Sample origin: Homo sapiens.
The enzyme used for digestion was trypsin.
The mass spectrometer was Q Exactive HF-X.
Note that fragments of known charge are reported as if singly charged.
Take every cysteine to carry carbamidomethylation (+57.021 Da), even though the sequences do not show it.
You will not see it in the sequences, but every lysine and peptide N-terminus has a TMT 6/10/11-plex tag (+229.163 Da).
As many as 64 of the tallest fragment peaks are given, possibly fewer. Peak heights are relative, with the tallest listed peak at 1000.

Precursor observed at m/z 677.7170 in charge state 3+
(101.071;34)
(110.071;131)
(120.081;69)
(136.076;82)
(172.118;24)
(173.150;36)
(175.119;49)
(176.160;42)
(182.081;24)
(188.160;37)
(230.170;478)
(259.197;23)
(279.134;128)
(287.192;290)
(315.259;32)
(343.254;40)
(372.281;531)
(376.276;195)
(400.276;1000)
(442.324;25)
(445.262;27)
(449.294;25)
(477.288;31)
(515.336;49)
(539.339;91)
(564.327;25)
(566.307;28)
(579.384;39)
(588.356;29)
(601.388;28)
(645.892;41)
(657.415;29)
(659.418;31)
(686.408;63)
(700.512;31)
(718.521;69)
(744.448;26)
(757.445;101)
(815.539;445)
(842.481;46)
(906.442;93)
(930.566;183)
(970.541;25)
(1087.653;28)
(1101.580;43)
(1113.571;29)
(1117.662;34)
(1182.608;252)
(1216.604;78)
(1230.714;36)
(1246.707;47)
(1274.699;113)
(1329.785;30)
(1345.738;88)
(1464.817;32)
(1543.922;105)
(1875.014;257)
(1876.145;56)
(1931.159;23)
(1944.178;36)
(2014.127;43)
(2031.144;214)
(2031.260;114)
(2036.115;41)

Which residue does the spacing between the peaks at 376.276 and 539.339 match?
The spacing comes out at 163.063. That corresponds to tyrosine (Y), residue mass 163.063.

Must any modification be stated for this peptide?
Yes. Modification(s): deamidation on N3.

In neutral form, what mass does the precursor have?
In daltons, 2030.129, from (m/z − 1.00728) × 3.

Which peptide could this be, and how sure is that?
{"LKN(deam)DNTEAFYK": "very high, 99%"}

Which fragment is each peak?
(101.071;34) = none
(110.071;131) = none
(120.081;69) = immonium F
(136.076;82) = immonium Y
(172.118;24) = none
(173.150;36) = none
(175.119;49) = none
(176.160;42) = none
(182.081;24) = none
(188.160;37) = none
(230.170;478) = cleaved tag
(259.197;23) = none
(279.134;128) = none
(287.192;290) = none
(315.259;32) = a1
(343.254;40) = b1
(372.281;531) = none
(376.276;195) = y1
(400.276;1000) = none
(442.324;25) = none
(445.262;27) = none
(449.294;25) = none
(477.288;31) = none
(515.336;49) = none
(539.339;91) = y2
(564.327;25) = b6-H2O^2
(566.307;28) = none
(579.384;39) = none
(588.356;29) = none
(601.388;28) = none
(645.892;41) = none
(657.415;29) = none
(659.418;31) = none
(686.408;63) = y3
(700.512;31) = b2
(718.521;69) = none
(744.448;26) = none
(757.445;101) = y4
(815.539;445) = b3
(842.481;46) = none
(906.442;93) = none
(930.566;183) = b4
(970.541;25) = none
(1087.653;28) = none
(1101.580;43) = y7
(1113.571;29) = none
(1117.662;34) = none
(1182.608;252) = none
(1216.604;78) = y8
(1230.714;36) = none
(1246.707;47) = a7
(1274.699;113) = b7
(1329.785;30) = none
(1345.738;88) = b8
(1464.817;32) = none
(1543.922;105) = none
(1875.014;257) = none
(1876.145;56) = none
(1931.159;23) = none
(1944.178;36) = none
(2014.127;43) = none
(2031.144;214) = precursor
(2031.260;114) = none
(2036.115;41) = none

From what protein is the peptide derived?
DnaJ homolog subfamily C member 3 (DNAJC3, Q13217), residues 217 to 227.